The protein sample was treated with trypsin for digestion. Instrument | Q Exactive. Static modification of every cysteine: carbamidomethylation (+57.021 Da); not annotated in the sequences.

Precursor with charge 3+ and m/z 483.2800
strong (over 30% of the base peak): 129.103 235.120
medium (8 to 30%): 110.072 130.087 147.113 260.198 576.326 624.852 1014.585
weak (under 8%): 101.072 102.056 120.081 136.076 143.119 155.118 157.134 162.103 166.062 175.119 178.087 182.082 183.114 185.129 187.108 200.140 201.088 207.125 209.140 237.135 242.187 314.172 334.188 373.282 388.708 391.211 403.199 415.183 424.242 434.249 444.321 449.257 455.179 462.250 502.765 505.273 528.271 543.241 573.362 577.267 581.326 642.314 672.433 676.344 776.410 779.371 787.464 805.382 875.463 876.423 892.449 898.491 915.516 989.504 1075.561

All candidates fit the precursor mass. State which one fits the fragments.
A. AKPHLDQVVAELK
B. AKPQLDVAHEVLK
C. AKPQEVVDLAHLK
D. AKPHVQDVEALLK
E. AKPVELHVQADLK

Answer: D
The counts of b and y ions that match are 7 for A, 5 for B, 5 for C, 17 for D and 5 for E.

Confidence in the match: secure, 99%
Ion assignments:
147.113	y1
260.198	y2
373.282	y3
444.321	y4
573.362	y5
672.433	y6
787.464	y7
915.516	y8
1014.585	y9
576.326	y10(2+)
624.852	y11(2+)
200.140	b2
434.249	b4
776.410	b7
388.708	b7(2+)
502.765	b9(2+)
1075.561	b10
129.103	y1-H2O
130.087	y1-NH3
242.187	y2-H2O
898.491	y8-NH3
449.257	y8-H2O(2+)
183.114	b2-NH3
314.172	int EAL
334.188	int PHV
415.183	int DVEA
462.250	int PHVQ
676.344	int PHVQDV
101.072	Q immonium
102.056	E immonium
110.072	H immonium